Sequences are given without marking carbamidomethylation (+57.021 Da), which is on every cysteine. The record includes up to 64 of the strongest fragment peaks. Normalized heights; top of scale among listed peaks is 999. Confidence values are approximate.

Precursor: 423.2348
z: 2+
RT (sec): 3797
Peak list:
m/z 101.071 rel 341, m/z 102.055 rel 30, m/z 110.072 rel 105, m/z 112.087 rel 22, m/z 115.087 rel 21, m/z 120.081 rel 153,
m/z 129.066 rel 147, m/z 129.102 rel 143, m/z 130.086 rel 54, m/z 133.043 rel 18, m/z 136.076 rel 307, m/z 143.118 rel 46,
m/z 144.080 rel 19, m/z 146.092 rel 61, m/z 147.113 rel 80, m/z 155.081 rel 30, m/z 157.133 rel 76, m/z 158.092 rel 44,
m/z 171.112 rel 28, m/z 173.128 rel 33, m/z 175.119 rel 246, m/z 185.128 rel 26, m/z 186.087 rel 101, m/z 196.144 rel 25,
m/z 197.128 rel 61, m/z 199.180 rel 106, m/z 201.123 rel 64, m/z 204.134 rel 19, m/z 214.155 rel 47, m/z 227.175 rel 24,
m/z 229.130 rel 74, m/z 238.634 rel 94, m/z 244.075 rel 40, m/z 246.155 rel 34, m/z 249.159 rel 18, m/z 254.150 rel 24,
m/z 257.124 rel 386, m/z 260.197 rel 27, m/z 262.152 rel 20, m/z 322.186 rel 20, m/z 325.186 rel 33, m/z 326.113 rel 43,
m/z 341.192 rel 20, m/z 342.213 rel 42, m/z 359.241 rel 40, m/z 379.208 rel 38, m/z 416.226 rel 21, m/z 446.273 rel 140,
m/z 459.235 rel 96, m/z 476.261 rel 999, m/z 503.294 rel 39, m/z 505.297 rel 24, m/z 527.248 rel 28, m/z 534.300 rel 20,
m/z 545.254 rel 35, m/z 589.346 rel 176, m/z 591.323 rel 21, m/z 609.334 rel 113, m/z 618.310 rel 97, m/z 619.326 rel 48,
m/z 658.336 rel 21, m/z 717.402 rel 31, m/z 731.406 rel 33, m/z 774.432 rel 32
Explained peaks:
175.119: y1
322.186: y2
379.208: y3
476.261: y4
238.634: y4^2
589.346: y5
717.402: y6
774.432: y7
129.066: b2
257.124: b3
158.092: y1-NH3
459.235: y4-NH3
101.071: a2
229.130: a3
155.081: PG internal
186.087: GQ internal
112.087: immonium R-NH3
120.081: immonium F
What it could be:
1) AGQIPGFR (near certain, 99%)
Modified residues: none | Precursor mass error: -0.6 ppm | Matched intensity: 56% | Backbone bonds with an ion: 7 of 7 | Observed mass: 844.455 Da

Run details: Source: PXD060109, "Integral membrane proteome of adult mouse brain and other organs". Organism of origin: Mus musculus. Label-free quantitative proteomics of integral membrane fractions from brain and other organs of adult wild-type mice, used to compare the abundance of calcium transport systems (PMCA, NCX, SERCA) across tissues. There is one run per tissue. enzyme=trypsin.